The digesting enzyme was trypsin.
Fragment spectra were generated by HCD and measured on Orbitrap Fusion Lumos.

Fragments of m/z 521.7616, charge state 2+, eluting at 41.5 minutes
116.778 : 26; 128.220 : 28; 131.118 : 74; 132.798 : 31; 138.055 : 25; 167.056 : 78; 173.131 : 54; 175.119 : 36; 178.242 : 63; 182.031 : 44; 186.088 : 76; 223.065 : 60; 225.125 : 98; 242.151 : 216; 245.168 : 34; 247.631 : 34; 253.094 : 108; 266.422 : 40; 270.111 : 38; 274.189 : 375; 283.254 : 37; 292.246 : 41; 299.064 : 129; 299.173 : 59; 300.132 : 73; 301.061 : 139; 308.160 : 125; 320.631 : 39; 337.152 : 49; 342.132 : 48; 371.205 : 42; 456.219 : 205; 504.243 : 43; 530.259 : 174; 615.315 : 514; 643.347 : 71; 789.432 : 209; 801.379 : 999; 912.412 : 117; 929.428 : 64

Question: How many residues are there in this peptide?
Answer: 9 residues.

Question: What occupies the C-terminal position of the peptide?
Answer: Arginine [R].

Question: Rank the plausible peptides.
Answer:
  IQGEPEDVR (confidence 0.99)

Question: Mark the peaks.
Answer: y1 = 175.12, y2 = 274.19, y5 = 615.32, y5++ = 308.16, y7 = 801.38, y8 = 929.43, b2 = 242.15, b3 = 299.17, y3-H2O = 371.21, y8-NH3 = 912.41, y8-H2O++ = 456.22, b2-NH3 = 225.13, int QG = 186.09, int PED = 342.13

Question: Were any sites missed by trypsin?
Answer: Missed sites: 0.

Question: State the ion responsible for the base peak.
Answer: m/z 801.379 is y7: the last 7 residues (GEPEDVR), charge 1+.